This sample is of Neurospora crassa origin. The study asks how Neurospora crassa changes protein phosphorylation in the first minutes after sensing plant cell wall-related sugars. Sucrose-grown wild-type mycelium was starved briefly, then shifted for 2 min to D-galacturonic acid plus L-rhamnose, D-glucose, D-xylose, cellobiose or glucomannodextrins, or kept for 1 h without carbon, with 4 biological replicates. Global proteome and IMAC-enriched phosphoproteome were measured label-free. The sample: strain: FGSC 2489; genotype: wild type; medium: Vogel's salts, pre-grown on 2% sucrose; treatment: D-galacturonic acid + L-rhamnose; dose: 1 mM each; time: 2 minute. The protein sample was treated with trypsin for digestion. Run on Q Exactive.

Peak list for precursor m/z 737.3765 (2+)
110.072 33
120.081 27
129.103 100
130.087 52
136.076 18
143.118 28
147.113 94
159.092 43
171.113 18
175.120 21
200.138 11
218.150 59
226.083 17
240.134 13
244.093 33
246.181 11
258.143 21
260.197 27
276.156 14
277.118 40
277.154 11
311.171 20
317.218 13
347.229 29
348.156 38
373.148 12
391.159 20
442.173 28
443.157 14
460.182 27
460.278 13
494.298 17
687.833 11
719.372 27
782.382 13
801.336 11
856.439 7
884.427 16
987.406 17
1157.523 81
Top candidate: VAWVERDGEDVAK (prob. 0.90)
Theoretical neutral mass: 1472.7260 Da | Matched intensity: 47% | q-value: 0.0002 | Neutral mass: 1472.738 Da
Fragment ions: 147.113 [y(1)], 218.150 [y(2)], 317.218 [y(3)], 687.833 [y(12)++], 171.113 [b(2)], 856.439 [b(7)], 1157.523 [b(10)], 129.103 [y(1)-H2O], 130.087 [y(1)-NH3], 200.138 [y(2)-H2O], 143.118 [a(2)], 159.092 [immonium W]